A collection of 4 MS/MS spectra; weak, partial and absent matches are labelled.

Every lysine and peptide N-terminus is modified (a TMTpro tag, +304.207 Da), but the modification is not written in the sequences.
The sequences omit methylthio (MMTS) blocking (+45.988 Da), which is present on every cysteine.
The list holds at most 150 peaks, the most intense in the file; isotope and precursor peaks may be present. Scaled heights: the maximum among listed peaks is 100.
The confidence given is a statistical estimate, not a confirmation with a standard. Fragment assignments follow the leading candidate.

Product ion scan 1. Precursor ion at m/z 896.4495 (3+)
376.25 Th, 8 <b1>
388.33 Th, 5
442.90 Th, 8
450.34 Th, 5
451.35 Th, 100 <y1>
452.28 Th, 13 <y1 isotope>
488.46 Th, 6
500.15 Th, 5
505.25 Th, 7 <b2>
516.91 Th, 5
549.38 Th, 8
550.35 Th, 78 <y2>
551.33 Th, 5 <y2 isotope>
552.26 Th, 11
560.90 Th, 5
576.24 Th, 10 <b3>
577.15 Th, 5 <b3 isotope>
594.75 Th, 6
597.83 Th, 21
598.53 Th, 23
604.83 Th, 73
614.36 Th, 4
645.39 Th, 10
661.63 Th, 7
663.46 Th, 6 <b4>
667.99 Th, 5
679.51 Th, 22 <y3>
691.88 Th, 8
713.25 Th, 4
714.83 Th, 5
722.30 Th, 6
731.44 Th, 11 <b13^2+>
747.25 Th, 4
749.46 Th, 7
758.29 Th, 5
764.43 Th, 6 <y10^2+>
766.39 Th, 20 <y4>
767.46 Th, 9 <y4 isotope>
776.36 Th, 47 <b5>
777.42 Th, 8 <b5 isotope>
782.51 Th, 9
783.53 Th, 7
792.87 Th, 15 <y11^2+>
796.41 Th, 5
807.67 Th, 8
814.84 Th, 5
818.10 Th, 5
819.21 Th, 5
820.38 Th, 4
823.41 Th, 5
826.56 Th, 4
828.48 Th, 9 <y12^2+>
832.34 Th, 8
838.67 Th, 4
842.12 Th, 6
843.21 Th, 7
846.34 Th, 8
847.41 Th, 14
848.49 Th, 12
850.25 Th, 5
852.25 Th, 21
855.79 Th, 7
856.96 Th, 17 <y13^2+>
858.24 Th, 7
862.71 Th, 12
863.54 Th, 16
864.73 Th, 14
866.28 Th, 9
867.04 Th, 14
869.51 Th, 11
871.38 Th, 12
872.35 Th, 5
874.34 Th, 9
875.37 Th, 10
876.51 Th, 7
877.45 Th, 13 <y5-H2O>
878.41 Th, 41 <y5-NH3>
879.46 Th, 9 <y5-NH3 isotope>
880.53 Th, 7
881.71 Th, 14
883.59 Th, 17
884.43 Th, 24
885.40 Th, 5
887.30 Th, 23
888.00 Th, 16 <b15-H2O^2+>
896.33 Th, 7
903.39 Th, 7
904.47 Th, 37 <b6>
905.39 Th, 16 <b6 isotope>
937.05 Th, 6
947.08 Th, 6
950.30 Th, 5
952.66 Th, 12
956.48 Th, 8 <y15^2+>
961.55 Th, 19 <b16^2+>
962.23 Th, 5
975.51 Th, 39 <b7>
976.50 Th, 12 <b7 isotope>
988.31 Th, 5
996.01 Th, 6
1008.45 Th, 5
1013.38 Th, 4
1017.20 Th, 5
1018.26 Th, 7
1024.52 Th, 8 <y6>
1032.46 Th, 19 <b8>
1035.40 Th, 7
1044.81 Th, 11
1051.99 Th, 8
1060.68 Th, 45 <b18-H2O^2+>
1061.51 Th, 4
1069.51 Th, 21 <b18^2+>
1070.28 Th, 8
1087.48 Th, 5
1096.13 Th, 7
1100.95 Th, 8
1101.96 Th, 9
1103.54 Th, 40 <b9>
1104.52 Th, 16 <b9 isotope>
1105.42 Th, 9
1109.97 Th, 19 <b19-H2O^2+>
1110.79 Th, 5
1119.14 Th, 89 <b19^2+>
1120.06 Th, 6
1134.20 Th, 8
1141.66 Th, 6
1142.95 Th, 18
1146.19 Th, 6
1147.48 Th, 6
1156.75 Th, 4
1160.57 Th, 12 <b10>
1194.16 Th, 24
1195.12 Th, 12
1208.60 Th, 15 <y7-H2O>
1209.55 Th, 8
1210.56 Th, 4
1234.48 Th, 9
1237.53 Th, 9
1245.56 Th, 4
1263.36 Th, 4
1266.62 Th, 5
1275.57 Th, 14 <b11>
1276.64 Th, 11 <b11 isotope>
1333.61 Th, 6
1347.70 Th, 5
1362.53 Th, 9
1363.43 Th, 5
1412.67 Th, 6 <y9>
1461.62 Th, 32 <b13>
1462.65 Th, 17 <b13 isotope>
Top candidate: AEASIQAGAGDGEW(+15.99)EESEVK (probable, 90%)
Calculated mass: 2686.3219 Da | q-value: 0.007 | Stretches of unproven order: G12-E13

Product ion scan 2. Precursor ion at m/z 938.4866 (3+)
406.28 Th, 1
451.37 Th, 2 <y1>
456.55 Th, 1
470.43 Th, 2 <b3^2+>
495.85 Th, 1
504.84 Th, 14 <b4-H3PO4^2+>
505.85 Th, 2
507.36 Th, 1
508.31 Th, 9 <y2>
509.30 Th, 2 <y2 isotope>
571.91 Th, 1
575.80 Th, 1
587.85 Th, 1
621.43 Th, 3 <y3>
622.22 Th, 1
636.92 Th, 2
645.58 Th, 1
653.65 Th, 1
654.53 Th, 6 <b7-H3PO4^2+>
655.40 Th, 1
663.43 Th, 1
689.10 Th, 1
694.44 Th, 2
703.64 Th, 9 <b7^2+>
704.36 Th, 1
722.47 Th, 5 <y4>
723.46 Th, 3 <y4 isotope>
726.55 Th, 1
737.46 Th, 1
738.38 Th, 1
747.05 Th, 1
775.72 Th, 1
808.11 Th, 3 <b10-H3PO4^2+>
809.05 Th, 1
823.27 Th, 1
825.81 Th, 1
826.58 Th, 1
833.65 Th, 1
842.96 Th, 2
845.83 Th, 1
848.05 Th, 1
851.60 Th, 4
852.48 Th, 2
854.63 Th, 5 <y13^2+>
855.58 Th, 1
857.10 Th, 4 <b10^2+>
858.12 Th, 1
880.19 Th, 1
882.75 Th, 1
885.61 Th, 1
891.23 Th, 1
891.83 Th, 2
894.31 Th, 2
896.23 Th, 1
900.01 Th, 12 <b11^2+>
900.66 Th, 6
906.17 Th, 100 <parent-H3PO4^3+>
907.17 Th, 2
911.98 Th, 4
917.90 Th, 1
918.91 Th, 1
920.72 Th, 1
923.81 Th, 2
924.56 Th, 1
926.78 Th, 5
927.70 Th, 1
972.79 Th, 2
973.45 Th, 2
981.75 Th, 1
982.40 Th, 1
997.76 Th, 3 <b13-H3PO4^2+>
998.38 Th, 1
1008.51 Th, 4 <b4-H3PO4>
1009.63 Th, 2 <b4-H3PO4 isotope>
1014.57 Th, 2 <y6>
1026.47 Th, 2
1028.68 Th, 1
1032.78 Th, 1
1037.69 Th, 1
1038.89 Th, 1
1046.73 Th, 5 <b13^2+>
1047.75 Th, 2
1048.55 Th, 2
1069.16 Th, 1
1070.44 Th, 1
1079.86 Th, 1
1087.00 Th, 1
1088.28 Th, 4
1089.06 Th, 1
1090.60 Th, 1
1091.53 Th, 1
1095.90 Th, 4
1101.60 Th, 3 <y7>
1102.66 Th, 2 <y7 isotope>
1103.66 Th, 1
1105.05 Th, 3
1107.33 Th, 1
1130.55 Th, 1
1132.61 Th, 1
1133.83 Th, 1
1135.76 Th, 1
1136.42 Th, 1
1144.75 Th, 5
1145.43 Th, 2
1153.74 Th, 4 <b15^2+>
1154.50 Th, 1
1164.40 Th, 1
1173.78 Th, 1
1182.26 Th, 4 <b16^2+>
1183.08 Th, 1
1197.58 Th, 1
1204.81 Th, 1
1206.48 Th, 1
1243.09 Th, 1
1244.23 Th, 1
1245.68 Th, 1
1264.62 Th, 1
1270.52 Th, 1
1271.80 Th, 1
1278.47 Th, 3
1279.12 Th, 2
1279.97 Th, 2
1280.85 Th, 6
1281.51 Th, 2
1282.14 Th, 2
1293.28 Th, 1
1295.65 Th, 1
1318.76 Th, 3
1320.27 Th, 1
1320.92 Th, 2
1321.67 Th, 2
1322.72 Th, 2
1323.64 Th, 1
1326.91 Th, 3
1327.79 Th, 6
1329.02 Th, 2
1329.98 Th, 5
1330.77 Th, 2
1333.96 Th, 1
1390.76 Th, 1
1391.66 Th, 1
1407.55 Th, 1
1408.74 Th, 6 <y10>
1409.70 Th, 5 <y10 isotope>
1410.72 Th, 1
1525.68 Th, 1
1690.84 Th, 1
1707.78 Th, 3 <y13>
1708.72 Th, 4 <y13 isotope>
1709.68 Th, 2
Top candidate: TTKS(+79.97)PSDSGYSYETIGK (probable, 90%)
Calculated mass: 2812.4354 Da | Stretches of unproven order: T1-K3, P5-D7, S8-Y10, Y12-E13

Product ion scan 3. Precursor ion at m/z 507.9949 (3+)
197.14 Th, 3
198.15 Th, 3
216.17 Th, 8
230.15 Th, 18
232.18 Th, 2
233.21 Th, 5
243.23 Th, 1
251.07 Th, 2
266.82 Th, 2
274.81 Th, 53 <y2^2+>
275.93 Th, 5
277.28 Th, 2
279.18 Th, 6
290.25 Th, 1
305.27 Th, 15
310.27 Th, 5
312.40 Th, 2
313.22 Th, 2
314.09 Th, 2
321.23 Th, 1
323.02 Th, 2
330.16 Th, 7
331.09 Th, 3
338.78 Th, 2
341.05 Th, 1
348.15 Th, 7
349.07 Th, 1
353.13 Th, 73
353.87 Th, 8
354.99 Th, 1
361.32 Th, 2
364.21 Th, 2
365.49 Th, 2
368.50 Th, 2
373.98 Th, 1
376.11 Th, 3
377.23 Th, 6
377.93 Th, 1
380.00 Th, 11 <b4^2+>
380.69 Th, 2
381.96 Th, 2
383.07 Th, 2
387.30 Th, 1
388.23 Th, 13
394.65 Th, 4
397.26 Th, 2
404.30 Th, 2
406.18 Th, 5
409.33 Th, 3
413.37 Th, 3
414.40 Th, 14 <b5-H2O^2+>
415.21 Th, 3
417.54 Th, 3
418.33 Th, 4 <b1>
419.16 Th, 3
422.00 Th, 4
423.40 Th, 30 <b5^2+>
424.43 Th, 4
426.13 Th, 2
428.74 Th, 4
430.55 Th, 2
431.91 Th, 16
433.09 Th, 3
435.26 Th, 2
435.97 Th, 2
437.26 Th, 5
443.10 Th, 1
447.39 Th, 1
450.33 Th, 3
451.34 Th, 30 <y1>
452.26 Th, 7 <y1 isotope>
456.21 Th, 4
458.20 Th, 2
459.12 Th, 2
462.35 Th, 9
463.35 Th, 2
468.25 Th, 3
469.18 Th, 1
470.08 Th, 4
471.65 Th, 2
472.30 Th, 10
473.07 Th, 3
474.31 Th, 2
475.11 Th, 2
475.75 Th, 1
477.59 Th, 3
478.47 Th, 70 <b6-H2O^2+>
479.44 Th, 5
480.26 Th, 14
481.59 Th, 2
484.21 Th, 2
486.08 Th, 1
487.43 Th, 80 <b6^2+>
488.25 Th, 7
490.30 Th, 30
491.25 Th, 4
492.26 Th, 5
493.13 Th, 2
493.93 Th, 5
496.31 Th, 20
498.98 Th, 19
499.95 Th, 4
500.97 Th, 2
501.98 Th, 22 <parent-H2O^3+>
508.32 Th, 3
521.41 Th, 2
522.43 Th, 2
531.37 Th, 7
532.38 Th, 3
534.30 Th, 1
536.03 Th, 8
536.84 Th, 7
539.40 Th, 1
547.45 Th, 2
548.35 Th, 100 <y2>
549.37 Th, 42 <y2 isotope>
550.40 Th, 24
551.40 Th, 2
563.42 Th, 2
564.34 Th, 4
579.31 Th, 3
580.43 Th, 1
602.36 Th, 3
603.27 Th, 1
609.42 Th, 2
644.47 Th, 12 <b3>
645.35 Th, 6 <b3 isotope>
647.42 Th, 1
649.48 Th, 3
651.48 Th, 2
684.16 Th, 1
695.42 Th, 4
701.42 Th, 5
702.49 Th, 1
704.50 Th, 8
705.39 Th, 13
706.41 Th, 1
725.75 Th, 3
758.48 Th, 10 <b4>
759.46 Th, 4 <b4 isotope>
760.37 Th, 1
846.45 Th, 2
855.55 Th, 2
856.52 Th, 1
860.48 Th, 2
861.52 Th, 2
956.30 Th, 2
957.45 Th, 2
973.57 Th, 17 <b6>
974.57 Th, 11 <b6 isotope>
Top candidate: LLINSQPK as its M+1 isotope (confident, 99%)
Calculated mass: 1519.9583 Da | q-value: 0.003 | Stretches of unproven order: none

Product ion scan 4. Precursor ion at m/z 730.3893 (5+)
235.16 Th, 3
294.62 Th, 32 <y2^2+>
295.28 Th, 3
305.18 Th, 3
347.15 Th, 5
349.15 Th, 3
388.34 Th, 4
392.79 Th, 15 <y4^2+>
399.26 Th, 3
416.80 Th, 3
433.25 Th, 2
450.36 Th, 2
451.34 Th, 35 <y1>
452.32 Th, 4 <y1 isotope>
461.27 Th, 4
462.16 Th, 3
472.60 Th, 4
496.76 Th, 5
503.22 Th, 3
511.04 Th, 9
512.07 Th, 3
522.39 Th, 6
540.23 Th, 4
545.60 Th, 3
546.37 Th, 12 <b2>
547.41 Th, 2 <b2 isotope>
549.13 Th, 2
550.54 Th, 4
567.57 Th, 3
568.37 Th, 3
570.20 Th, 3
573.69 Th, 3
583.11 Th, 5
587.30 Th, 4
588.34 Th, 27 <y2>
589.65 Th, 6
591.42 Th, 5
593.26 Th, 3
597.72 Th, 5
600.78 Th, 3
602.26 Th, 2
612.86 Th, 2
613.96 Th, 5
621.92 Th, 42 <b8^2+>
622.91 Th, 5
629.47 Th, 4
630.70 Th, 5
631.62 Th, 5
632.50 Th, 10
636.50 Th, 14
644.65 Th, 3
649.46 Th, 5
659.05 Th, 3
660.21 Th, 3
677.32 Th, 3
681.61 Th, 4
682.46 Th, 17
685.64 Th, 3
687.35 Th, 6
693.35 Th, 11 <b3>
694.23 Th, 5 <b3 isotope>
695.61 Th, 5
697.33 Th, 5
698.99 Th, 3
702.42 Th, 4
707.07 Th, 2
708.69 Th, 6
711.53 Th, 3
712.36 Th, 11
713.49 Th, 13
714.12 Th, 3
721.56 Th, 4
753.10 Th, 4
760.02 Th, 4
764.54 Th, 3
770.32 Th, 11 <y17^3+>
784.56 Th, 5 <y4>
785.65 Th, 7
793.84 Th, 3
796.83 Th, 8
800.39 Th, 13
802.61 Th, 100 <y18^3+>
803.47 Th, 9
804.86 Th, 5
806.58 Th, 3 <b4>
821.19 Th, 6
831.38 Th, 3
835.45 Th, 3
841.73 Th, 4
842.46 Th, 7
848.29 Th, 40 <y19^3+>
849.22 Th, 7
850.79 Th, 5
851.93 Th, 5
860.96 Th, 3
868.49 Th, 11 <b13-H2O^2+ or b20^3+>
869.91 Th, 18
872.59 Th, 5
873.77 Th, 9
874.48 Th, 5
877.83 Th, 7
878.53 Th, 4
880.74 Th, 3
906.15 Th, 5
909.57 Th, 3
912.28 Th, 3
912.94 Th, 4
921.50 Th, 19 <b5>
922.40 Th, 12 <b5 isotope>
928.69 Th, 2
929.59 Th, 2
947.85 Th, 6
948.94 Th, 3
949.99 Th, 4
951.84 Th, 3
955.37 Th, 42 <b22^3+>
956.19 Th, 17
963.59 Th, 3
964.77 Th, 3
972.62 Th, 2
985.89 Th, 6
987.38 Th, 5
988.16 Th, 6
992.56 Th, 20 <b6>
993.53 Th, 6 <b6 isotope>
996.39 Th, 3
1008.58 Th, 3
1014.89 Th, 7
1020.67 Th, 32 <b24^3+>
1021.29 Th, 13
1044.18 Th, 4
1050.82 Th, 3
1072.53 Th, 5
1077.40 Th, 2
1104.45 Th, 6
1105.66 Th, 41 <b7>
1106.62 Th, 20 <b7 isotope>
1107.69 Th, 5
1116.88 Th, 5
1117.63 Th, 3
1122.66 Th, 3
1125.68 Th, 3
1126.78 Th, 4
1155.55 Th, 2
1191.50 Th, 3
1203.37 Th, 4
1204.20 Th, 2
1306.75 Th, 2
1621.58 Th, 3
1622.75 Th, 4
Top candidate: QLFLDAIHPTEAIFSEDRNTMEPVHK as its M+1 isotope (likely, 65%); alternatively QLFLDAIHPTEAIFSEDRN(+0.98)TMEPVHK (unlikely, 35%)

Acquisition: Material from Homo sapiens was analysed. Recorded for this sample: strain: neuroblastoma cell line expressing inducible ALK-BirA*; material: cells; extract: streptavidin pull-down of biotinylated proteins. Proteins were digested with trypsin. The fragmentation method was CID, and the measurements were made on Orbitrap Fusion Lumos. MS2 resolution: low (0.5 m/z tolerance).